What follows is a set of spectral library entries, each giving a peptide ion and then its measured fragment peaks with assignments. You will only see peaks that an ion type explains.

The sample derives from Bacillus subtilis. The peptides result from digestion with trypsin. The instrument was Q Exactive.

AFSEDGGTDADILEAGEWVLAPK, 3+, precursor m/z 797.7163
BEGIN PEAKS
mass=102.055, height=187 = E immonium
mass=120.081, height=243 = F immonium
mass=129.102, height=82 = y1-H2O
mass=147.113, height=232 = y1
mass=159.091, height=557 = W immonium
mass=169.097, height=61 = int AP
mass=187.071, height=150 = int DA
mass=191.118, height=303 = a2
mass=215.138, height=79 = int LE-CO
mass=219.111, height=164 = b2
mass=226.155, height=189 = y2-H2O
mass=243.133, height=290 = int LE
mass=244.166, height=983 = y2
mass=286.154, height=67 = int WV
mass=306.144, height=87 = b3
mass=315.201, height=999 = y3
mass=428.286, height=188 = y4
mass=527.354, height=61 = y5
mass=713.422, height=211 = y6
mass=842.469, height=68 = y7
mass=899.495, height=627 = y8
mass=970.531, height=419 = y9
mass=1048.370, height=184 = b11-H2O
mass=1066.384, height=558 = b11
mass=1099.574, height=344 = y10
mass=1179.485, height=207 = b12
END PEAKS
Conf.: confident

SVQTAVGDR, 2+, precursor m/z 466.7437
BEGIN PEAKS
mass=101.072, height=207 = Q immonium
mass=159.112, height=999 = a2
mass=175.118, height=295 = y1
mass=187.107, height=300 = b2
mass=212.103, height=56 = int QT-H2O
mass=228.133, height=19 = int VQ
mass=230.113, height=55 = int QT
mass=315.164, height=62 = b3
mass=330.140, height=29 = y3-NH3
mass=347.165, height=295 = y3
mass=364.687, height=368 = y7-H2O^2
mass=446.235, height=205 = y4
mass=517.268, height=201 = y5
mass=618.316, height=520 = y6
mass=728.365, height=109 = y7-H2O
mass=746.372, height=465 = y7
END PEAKS
Conf.: confident

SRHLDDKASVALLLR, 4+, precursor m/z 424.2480
BEGIN PEAKS
mass=157.133, height=154 = int AL-CO
mass=175.118, height=432 = y1
mass=185.127, height=59 = int AL
mass=199.180, height=214 = int LL-CO
mass=227.175, height=123 = int LL
mass=271.175, height=148 = y2-NH3
mass=288.203, height=476 = y2
mass=305.155, height=107 = b5^2
mass=381.201, height=227 = b3
mass=401.284, height=999 = y3
mass=426.718, height=64 = b7^2
mass=453.228, height=129 = b8-H2O^2
mass=462.239, height=229 = b8^2
mass=496.750, height=155 = b9-H2O^2
mass=505.755, height=109 = b9^2
mass=514.364, height=608 = y4
mass=585.407, height=517 = y5
mass=590.814, height=124 = b11^2
mass=609.314, height=163 = b5
mass=724.336, height=153 = b6
END PEAKS
Conf.: confident